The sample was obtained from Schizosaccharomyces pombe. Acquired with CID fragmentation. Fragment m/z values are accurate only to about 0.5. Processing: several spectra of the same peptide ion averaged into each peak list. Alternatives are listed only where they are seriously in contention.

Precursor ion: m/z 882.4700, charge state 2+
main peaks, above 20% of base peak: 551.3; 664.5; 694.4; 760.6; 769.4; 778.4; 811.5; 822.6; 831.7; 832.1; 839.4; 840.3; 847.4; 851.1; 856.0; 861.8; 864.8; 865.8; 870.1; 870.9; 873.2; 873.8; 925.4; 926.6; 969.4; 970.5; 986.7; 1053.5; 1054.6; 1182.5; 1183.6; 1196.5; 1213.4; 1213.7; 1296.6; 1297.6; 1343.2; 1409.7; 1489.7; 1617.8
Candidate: LLQLNEQFNLFEGAK (confidence 99%)
Modified residues: none; Formula: C81H126N20O24; Calculated monoisotopic mass: 1762.9254 Da; Protein match: tRNA (cytidine(32)/guanosine(34)-2'-O)-methyltransferase (trm7, O36015); Protein's organism: Schizosaccharomyces pombe
Peaks accounted for:
551.3 y5
664.5 y6
694.4 b6-NH3
769.4 y13²⁺
778.4 y7
839.4 b7
873.2 parent-H2O²⁺
925.4 y8
926.6 y8 iso1
1053.5 y9
1054.6 y9 iso1
1182.5 y10
1183.6 y10 iso1
1196.5 b10-NH3
1213.7 b10
1296.6 y11
1297.6 y11 iso1
1409.7 y12
1489.7 b12
1617.8 b14